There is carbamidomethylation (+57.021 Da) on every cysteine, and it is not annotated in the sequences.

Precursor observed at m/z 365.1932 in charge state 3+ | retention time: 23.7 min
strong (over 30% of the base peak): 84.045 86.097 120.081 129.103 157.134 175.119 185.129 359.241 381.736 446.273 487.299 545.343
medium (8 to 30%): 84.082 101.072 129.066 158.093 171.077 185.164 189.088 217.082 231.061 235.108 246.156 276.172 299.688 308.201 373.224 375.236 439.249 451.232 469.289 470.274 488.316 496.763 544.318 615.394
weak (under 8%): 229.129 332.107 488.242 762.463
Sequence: TDDFKQLAR (0.99)
Modified residues: none
Calculated mass: 1092.5564 Da
Error: +1.3 ppm
Matched intensity: 68%
Cleavages seen: 8 of 8
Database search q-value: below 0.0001
From protein: Elongation factor Ts (tsf, Q0RDQ5)
Fragment matches: 487.299 = y4 | 157.134 = internal LA-28 | 86.097 = L/I immonium | 175.119 = y1 | 120.081 = F immonium | 185.129 = internal LA | 359.241 = y3 | 84.045 = Q-17 immonium | 381.736 = y6(2+) | 615.394 = y5 | 246.156 = y2 | 84.082 = K-17 immonium | 308.201 = y5(2+) | 470.274 = y4-17 | 189.088 = a2 | 496.763 = y8(2+) | 217.082 = b2 | 439.249 = y7(2+) | 276.172 = internal FK | 373.224 = y6-17(2+) | 101.072 = Q immonium | 299.688 = y5-17(2+) | 231.061 = internal DD | 469.289 = y4-18 | 158.093 = y1-17 | 332.107 = b3 | 229.129 = y2-17 | 762.463 = y6

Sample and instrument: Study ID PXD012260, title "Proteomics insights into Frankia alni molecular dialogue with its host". Organism: Frankia alni ACN14a. Sample details: strain: ACN14a. Proteins were subjected to digestion with trypsin. Data were collected on Q Exactive.